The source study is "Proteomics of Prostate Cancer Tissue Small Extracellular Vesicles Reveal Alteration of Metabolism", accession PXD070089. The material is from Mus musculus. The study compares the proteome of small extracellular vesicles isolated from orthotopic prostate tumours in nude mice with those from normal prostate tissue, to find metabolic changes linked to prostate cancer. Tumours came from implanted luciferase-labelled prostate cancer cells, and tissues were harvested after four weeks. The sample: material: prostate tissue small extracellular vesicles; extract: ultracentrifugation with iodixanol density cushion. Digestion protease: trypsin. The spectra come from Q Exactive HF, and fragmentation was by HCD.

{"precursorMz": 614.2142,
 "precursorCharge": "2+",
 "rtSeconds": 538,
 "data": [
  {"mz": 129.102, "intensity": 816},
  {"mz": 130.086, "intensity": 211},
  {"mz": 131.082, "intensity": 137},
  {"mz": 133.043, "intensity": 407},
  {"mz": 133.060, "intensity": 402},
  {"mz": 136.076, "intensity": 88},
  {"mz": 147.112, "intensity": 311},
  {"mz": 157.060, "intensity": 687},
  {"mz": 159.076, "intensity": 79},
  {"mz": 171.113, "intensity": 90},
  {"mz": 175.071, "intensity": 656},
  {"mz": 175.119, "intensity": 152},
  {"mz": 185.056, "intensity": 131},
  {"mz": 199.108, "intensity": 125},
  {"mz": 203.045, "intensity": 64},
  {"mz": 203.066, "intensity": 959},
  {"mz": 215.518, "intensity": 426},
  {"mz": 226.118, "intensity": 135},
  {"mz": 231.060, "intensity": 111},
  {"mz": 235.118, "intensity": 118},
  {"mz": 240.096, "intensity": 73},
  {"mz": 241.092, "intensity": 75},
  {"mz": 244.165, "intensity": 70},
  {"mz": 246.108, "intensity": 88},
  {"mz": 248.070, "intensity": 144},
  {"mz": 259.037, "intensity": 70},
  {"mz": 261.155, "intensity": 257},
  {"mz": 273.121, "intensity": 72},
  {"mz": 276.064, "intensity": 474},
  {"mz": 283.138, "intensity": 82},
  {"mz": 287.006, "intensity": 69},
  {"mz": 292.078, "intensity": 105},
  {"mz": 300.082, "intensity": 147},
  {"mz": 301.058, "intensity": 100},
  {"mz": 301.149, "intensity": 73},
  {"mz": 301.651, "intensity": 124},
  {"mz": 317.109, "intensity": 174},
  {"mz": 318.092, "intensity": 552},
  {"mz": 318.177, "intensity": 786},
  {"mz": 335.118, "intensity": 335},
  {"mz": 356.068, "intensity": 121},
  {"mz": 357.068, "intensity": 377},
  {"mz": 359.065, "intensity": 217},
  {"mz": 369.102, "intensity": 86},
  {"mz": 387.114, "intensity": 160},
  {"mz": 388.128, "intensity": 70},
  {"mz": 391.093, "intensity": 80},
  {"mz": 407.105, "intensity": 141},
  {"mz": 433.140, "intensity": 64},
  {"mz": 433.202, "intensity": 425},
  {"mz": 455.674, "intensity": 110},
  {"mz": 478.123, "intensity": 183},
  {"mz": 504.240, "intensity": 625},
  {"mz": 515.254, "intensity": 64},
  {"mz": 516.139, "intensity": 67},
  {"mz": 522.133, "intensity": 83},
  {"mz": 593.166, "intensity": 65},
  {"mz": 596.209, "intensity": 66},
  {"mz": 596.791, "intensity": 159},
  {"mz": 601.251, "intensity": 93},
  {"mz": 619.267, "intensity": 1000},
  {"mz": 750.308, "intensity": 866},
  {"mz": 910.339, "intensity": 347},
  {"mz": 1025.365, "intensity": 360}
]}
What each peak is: y6 619.267, b2 203.066, y7 750.308, y1-H2O 129.102, y3 318.177, a2 175.071, y5 504.240, b3 318.092, int. DC[Carbamidomethyl] 276.064, y4 433.202, immonium C(cam) 133.043, y9 1025.365, y8 910.339, y1 147.112, y2 261.155, y1-NH3 130.086, b4 478.123, b3-H2O 300.082, int. DC[Carbamidomethyl]-CO 248.070, int. DC[Carbamidomethyl]M 407.105, b2-H2O 185.056, int. DD 231.060, y8^2 455.674, int. C[Carbamidomethyl]M 292.078, y6-H2O 601.251, int. DDC[Carbamidomethyl]M 522.133, int. DDC[Carbamidomethyl] 391.093, y3-NH3 301.149, int. MDAD 433.140
Suggested sequence: SDDC[Carbamidomethyl]MDADGNK (99%)
Mods: carbamidomethylation on C4
Calculated monoisotopic mass: 1226.4180 Da
Cleavages seen: 9 of 10
Species: Mus musculus
Specificity: one end was not made by the enzyme
Stretches of unproven order: S1-D2